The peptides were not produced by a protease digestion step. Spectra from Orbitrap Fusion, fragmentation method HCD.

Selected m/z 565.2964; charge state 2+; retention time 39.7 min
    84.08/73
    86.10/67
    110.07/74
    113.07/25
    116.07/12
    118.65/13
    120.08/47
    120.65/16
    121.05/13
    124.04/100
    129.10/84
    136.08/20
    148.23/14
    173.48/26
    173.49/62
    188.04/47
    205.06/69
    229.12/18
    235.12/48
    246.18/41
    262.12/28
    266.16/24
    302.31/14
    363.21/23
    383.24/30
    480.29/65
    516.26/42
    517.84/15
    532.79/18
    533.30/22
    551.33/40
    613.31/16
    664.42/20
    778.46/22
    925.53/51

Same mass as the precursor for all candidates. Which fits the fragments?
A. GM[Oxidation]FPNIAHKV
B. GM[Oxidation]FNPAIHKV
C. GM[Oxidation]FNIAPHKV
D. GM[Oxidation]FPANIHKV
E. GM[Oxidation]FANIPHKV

Selected: C, GM[Oxidation]FNIAPHKV. Matched ions (b and y): 5 for A, 6 for B, 8 for C, 5 for D and 6 for E.

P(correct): 99%
Fragment annotation:
ion	m/z
y2 +KV	246.18
y3 +H	383.24
y4 +P	480.29
y5 +A	551.33
y6 +I	664.42
y7 +N	778.46
y8 +F	925.53
b2 +GM[Oxidation]	205.06
p-64^2	533.30
int PH	235.12
int FN	262.12
int HK	266.16
int PHK	363.21
immonium K-17	84.08
immonium L/I	86.10
immonium H	110.07
immonium F	120.08